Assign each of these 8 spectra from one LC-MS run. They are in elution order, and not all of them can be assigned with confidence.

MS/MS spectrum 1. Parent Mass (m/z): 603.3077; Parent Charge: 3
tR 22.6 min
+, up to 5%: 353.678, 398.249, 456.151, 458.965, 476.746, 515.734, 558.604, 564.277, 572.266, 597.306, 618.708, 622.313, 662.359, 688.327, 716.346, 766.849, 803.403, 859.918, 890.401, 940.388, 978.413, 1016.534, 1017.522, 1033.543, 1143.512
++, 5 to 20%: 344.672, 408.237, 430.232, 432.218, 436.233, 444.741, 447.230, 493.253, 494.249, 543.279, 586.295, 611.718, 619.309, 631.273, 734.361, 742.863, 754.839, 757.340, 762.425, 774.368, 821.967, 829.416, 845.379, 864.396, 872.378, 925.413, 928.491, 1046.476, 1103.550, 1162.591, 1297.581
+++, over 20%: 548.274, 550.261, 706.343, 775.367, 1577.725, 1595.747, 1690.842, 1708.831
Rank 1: not identified
Measured neutral mass: 1806.901 Da

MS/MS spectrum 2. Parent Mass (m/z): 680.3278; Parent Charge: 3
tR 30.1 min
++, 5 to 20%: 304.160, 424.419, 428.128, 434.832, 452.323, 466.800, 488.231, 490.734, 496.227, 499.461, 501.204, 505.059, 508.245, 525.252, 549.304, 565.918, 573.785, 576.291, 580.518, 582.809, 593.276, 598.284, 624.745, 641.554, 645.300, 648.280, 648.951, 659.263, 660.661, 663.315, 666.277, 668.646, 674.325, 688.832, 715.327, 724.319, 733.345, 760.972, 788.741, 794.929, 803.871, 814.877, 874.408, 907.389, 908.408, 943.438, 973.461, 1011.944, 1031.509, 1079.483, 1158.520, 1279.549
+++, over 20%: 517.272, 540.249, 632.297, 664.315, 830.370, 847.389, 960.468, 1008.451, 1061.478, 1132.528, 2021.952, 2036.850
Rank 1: (cam)-AQRYSPM(ox)TAINTDNVER
Est. probability: 70%
Measured neutral mass: 2037.962 Da
Peaks accounted for:
  304.160 y2
  517.272 y4
  540.249 b9^2
  576.291 b4
  632.297 y5
  645.300 b5-18
  663.315 b5
  674.325 precursor-18^3
  688.832 y12^2
  715.327 y6-18
  733.345 y6
  830.370 y7-17
  847.389 y7
  943.438 y8-17
  960.468 y8
  1008.451 b8
  1031.509 y9
  1061.478 b9-18
  1079.483 b9

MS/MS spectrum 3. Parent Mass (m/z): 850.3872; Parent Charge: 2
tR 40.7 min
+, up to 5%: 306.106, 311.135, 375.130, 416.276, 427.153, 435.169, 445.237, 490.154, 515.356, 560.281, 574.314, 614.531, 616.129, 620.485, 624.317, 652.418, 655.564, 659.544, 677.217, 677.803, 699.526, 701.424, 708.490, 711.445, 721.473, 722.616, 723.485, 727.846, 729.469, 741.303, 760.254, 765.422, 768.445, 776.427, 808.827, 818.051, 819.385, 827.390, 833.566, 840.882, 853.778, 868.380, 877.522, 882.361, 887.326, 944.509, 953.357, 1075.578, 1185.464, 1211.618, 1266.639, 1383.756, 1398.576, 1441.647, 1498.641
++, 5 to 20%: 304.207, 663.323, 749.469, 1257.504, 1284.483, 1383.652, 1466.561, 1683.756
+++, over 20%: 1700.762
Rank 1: YN(-nh3)GGDADM(ox)QPHVLVGK
Est. probability: 35%
Measured neutral mass: 1698.760 Da
Peaks accounted for:
  375.130 b4
  490.154 b5
  515.356 y5
  652.418 y6
  663.323 y12^2
  749.469 y7
  877.522 y8
  1284.483 b12

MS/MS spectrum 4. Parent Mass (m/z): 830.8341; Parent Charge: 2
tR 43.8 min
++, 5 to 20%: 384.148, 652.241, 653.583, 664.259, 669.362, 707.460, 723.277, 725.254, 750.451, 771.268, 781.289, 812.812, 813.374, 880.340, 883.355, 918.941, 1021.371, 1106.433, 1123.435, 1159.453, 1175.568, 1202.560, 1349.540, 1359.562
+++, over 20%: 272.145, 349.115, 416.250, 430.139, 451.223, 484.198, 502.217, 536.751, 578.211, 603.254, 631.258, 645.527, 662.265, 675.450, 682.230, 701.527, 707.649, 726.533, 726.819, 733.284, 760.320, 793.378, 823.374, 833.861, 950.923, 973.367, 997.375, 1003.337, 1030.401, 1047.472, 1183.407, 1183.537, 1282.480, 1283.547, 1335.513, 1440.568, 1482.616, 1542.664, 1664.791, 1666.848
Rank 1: DDATVEGC(cam)DGYVASTT
Est. probability: 85%
Chemical formula: C66H101N17O31S
Share of listed intensity explained: 25%
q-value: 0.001
Measured neutral mass: 1659.654 Da
Cleavage: one end was not made by the enzyme
Peaks accounted for:
  484.198 b5-18
  502.217 b5
  631.258 b6
  813.374 y8
  1030.401 y10
  1159.453 y11
  1183.407 b11
  1282.480 b12
  1335.513 b13-18
  1359.562 y13
  1440.568 b14

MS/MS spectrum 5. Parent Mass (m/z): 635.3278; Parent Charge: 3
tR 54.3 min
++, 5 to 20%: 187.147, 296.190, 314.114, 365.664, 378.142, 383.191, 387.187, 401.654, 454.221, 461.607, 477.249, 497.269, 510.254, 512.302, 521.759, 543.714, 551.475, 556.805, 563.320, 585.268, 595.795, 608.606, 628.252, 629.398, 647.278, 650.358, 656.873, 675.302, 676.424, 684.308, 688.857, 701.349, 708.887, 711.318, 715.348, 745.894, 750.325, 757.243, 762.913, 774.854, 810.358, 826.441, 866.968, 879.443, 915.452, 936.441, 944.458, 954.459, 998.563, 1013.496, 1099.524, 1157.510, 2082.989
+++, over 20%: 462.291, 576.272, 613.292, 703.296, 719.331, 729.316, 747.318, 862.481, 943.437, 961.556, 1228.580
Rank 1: (cam)-DRESTTPVVGEITLTTK
Est. probability: 20%
Also possible: DRE(cam)STTPVVGEITLTTK (prob. 5%)
The peaks do not settle the modification site.
Measured neutral mass: 1902.962 Da
Peaks accounted for (best match):
  387.187 internal STTP
  462.291 y4
  521.759 b9^2
  628.252 b5-18
  676.424 y6
  719.331 a6
  729.316 b6-18
  747.318 b6
  862.481 y8
  879.443 b16^2
  915.452 a8
  943.437 b8
  961.556 y9
  1099.524 b10
  1228.580 b11

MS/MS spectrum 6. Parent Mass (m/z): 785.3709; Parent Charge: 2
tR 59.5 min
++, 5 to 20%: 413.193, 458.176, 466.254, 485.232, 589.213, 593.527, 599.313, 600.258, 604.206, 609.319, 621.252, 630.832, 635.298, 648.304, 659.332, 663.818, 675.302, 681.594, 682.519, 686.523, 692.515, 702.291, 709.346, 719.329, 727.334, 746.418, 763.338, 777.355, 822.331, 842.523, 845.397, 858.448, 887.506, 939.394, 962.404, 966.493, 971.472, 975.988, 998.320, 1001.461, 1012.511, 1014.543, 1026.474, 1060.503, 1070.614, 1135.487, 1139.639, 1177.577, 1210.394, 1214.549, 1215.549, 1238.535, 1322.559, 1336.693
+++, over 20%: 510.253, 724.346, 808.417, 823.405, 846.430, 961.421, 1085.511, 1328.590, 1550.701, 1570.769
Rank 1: (cam)-AINEDFVDVYAEK
Est. probability: 75%
Measured neutral mass: 1568.727 Da
Peaks accounted for:
  485.232 b4
  510.253 y4
  600.258 b5
  609.319 y5
  724.346 y6
  823.405 y7
  961.421 b8
  1085.511 y9
  1214.549 y10
  1215.549 y10 M+1
  1328.590 y11

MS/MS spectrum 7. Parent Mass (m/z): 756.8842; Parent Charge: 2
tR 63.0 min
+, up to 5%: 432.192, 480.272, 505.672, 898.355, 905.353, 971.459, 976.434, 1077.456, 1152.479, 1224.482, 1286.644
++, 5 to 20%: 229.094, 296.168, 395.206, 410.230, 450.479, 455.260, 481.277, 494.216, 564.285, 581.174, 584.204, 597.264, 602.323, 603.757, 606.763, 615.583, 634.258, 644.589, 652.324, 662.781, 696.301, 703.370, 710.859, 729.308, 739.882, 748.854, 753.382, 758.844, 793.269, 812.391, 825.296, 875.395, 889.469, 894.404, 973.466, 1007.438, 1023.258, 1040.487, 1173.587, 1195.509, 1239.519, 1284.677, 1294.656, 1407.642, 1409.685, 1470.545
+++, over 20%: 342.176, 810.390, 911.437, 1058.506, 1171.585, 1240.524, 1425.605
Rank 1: (cam)-GNLIFTGTGDGYLK
Est. probability: 70%
Measured neutral mass: 1511.754 Da
Peaks accounted for:
  229.094 b2
  342.176 b3
  455.260 b4
  480.272 y4
  602.323 b5
  652.324 y6
  703.370 b6
  753.382 y7
  810.390 y8
  894.404 y9-17
  911.437 y9
  1040.487 y10-18
  1058.506 y10
  1171.585 y11
  1284.677 y12

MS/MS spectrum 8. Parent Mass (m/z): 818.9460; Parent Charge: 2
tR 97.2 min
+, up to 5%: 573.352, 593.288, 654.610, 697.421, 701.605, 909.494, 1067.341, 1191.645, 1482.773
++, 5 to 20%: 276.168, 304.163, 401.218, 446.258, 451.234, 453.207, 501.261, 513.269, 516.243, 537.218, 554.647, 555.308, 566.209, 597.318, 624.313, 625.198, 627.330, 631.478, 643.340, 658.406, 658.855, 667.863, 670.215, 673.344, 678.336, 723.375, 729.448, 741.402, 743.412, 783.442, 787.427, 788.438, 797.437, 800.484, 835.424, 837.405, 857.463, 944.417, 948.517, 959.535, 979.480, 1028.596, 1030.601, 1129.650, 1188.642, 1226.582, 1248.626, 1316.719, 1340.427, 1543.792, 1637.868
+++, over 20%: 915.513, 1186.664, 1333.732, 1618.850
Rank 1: (cam)-VFFGTLDAAIVALDK
Est. probability: 65%
Measured neutral mass: 1635.877 Da
Peaks accounted for:
  276.168 a2
  304.163 b2
  446.258 y4
  451.234 b3
  658.406 y6
  658.855 y13-17^2
  729.448 y7
  800.484 y8
  837.405 b7
  915.513 y9
  979.480 b9
  1028.596 y10
  1129.650 y11
  1186.664 y12
  1191.645 b11
  1316.719 y13-17
  1333.732 y13

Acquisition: The peptides result from digestion with trypsin. The spectra were recorded on timsTOF Pro.